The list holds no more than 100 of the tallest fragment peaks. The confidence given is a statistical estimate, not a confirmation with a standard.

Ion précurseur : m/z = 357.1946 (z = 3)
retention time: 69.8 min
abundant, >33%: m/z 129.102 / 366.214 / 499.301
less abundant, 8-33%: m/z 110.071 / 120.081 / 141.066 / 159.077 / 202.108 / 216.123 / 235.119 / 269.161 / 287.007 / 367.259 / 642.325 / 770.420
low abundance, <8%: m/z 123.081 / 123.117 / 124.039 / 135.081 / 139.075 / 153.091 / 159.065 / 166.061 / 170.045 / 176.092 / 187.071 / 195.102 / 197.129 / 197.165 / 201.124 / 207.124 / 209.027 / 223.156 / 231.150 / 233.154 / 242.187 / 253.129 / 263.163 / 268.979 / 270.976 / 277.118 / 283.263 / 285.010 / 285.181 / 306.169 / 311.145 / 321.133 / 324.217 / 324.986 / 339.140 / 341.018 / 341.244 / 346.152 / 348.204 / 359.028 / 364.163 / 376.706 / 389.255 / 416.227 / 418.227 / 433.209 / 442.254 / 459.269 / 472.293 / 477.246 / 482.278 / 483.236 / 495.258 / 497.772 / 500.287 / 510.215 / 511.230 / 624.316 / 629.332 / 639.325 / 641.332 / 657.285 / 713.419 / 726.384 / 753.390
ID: GELKFEPHI (99%)
Modified residues: none
Elemental formula: C50H76N12O14
Source protein: Nucleobindin-2 (NUCB2, P80303)
Organism: Homo sapiens
Neutral mass: 1068.562 Da
Residues the ladder does not order: G1-E2, H8-I9
Ions assigned: 110.071: immonium H | 120.081: immonium F | 159.077: a2 | 187.071: b2 | 269.161: y2 | 346.152: int(EPH-H2O) | 348.204: y3-H2O | 364.163: int(EPH) | 366.214: y3 | 376.706: y6-H2O^2+ | 389.255: int(LKF) | 442.254: y7^2+ | 477.246: y4-H2O | 495.258: y4 | 497.772: y8-H2O^2+ | 511.230: int(FEPH) | 624.316: y5-H2O | 642.325: y5 | 753.390: y6-NH3 | 770.420: y6

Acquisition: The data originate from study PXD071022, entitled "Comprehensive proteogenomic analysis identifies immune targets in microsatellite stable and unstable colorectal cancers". Derived from Homo sapiens. Experimental condition: material: primary tumor tissue (colon); clinical group: colorectal adenocarcinoma; extract: HLA class I peptides (W6/32 immunoprecipitation). The peptides were analyzed without enzymatic digestion. Instrument of acquisition: Orbitrap Ascend.